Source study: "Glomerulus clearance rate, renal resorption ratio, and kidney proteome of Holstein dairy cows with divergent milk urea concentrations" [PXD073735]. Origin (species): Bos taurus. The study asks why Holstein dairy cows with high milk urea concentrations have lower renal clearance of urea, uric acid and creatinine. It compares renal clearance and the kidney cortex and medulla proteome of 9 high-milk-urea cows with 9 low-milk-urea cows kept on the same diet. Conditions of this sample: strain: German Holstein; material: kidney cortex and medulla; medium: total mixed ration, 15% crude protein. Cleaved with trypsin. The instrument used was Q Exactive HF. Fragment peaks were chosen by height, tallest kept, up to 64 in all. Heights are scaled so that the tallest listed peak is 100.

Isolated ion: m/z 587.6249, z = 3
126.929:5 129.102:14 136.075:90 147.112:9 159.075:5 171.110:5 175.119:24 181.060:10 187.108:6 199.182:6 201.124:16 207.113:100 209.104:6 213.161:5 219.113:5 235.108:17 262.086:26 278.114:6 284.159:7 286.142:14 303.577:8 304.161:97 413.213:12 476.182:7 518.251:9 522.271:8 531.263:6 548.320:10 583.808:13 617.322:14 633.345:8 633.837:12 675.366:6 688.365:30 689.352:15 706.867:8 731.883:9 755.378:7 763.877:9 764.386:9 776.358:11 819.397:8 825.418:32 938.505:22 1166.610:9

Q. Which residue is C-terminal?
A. Arginine (R).

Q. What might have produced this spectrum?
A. AYNM[+15.9949]VDIIHAVVDER
Match confidence: 99%

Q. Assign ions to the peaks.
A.
207.113 → a2
304.161 → y2
136.075 → imm. Y
825.418 → y7
688.365 → y6
262.086 → int(NM[+15.9949])
175.119 → y1
938.505 → y8
235.108 → b2
617.322 → y5
583.808 → y10^2
413.213 → y7^2
764.386 → y13^2 M+1
518.251 → y4
763.877 → y13^2
1166.610 → y10
731.883 → y13-CH4SO^2
633.345 → y11^2
706.867 → y12^2
476.182 → int(NM[+15.9949]VD)
755.378 → y13-NH3^2
209.104 → int(HA)
278.114 → int(YN)

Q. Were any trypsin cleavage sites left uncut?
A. None were missed.

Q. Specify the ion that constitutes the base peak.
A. The ion at m/z 207.113 is a2, corresponding to the first 2 residues (AY), charge 1+, minus CO.